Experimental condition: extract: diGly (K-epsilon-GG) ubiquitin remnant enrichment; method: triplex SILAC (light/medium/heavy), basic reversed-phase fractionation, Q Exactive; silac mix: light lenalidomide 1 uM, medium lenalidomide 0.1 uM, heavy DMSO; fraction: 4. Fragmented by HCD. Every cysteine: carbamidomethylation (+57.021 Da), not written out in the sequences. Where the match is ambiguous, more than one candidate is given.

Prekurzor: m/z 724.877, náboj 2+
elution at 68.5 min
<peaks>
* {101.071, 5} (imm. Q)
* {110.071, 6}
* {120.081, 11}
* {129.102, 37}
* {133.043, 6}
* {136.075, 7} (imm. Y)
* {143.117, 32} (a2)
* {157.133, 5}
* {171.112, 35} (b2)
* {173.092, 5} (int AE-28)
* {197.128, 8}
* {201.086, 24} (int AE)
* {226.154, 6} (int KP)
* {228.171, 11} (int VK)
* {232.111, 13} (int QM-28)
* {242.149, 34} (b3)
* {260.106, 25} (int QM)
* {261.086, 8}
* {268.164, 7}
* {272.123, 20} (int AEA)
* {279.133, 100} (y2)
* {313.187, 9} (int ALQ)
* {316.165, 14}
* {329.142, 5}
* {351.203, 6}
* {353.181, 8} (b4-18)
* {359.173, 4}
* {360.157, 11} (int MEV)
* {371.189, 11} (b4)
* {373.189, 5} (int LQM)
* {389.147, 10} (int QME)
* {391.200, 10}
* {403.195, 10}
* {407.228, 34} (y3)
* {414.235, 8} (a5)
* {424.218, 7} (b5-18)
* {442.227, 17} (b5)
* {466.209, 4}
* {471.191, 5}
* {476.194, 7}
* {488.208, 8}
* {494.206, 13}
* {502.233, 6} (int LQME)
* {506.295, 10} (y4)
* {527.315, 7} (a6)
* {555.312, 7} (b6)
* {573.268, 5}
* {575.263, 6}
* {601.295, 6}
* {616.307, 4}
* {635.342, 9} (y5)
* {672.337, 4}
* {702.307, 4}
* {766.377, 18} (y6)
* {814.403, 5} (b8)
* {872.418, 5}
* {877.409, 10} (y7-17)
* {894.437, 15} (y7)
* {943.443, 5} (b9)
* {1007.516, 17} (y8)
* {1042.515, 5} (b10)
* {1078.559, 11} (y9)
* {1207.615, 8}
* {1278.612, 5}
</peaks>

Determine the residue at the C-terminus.
Tyrosine, Y.

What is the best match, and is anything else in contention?
GLAEALQMEVKPY
Confidence in the match: firm

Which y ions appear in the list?
y2, y3, y4, y5, y6, y7, y8 and y9.

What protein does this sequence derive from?
3-ketodihydrosphingosine reductase (KDSR, Q06136), residues 195 to 207.

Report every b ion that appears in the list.
b2, b3, b4, b5, b6, b8, b9 and b10.